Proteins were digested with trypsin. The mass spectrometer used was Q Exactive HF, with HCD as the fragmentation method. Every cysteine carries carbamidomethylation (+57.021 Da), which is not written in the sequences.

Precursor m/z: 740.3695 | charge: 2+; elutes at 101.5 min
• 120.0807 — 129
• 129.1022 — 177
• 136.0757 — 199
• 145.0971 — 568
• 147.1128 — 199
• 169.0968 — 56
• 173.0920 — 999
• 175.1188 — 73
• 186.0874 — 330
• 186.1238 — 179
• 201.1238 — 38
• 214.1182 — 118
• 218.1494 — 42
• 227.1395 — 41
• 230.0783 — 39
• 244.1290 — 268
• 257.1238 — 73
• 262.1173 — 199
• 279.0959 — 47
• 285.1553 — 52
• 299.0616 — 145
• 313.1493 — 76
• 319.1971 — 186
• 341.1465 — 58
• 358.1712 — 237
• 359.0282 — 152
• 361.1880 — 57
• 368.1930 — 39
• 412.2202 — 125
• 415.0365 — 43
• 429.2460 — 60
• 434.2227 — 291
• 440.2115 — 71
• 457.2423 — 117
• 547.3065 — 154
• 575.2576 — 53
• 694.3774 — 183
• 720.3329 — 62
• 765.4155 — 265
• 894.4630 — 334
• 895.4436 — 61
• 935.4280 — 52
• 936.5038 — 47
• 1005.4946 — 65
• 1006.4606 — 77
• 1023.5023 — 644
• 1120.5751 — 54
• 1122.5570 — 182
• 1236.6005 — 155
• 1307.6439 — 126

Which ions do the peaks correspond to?
147.1128: y1; 218.1494: y2; 319.1971: y3; 434.2227: y4; 547.3065: y5; 694.3774: y6; 765.4155: y7; 894.4630: y8; 1023.5023: y9; 1122.5570: y10; 1236.6005: y11; 1307.6439: y12; 173.0920: b2; 244.1290: b3; 358.1712: b4; 457.2423: b5; 129.1022: y1-H2O; 201.1238: y2-NH3; 1005.4946: y9-H2O; 1006.4606: y9-NH3; 341.1465: b4-NH3; 440.2115: b5-NH3; 145.0971: a2; 429.2460: a5; 186.0874: int(AN); 186.1238: int(NV-CO); 214.1182: int(NV); 257.1238: int(AAN); 285.1553: int(ANV); 120.0807: immonium F

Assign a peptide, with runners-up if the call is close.
TAANVEEAFIDTAK
Chance of being right: 99%
Also possible: -

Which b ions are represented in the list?
b2, b3, b4 and b5.

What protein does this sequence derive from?
Ras-related protein Rab-2 (unc-108, A0A2C9C2Y0), residues 161 to 174.

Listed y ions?
y1, y2, y3, y4, y5, y6, y7, y8, y9, y10, y11 and y12.

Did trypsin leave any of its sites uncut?
No site was missed.